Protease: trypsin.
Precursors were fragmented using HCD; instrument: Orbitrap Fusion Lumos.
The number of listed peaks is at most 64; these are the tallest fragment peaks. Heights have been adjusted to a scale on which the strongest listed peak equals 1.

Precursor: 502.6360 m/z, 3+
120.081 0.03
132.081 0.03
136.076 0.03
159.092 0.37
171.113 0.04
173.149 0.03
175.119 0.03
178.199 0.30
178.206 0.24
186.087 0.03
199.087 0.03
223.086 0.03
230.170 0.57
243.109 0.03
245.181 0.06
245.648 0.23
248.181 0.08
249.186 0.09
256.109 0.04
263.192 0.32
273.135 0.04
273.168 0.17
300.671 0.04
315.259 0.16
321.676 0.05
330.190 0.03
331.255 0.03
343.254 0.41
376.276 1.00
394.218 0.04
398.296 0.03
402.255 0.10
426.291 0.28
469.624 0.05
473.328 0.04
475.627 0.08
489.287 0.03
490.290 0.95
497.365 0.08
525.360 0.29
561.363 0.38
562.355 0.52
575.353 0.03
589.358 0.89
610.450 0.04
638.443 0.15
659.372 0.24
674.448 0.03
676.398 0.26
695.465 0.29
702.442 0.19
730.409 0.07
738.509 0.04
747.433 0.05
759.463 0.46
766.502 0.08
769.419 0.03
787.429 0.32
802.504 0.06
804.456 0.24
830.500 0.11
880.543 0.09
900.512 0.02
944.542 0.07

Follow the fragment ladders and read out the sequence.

The precursor ion (m/z 502.6360, charge 3+) has a neutral mass of 1504.886 Da.

y ladder, read from the C-terminal end, beginning with water plus a proton (19.018):
y1 376.276: +357.258 = K(+229.16)
y2 562.355: +186.079 = W
y3 676.398: +114.043 = N
y4 747.433: +71.035 = A
y5 804.456: +57.023 = G
How far from the last y ion to MH+? 701.44 = a gap that fits D + K(+229.16), after taking off the terminal +229.16 (order open)

The b ions, taken from the N-terminus, build up from a proton (1.007):
b1 343.254: +342.247 = L/I with the terminal +229.16
b2 490.290: +147.036 = M(+15.99)
b3 589.358: +99.068 = V
b4 702.442: +113.084 = L/I
b5 759.463: +57.021 = G
b6 830.500: +71.037 = A
b7 944.542: +114.042 = N
From the last b ion to the whole peptide (MH+, less water): 543.34 = a gap that fits K(+229.16) + W (order open)

The peptide that matches is (tmt)-IM(ox)VLGANWK(tmt), with a calculated mass of 1504.884 Da. Caveat: nothing in these steps tells L from I.

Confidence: secure, 99%
Assignments: 159.092 immonium W | 171.113 int(LG) | 186.087 int(AN) | 230.170 tag ion | 243.109 int(GAN) | 273.168 y2-NH3^2 | 315.259 a1 | 330.190 y3-NH3^2 | 343.254 b1 | 376.276 y1 | 394.218 y5-NH3^2 | 426.291 b2-CH4SO | 490.290 b2 | 525.360 b3-CH4SO | 561.363 a3 | 562.355 y2 | 589.358 b3 | 638.443 b4-CH4SO | 659.372 y3-NH3 | 674.448 a4 | 676.398 y3 | 695.465 b5-CH4SO | 702.442 b4 | 730.409 y4-NH3 | 747.433 y4 | 759.463 b5 | 766.502 b6-CH4SO | 787.429 y5-NH3 | 802.504 a6 | 804.456 y5 | 830.500 b6 | 880.543 b7-CH4SO | 900.512 y6-NH3 | 944.542 b7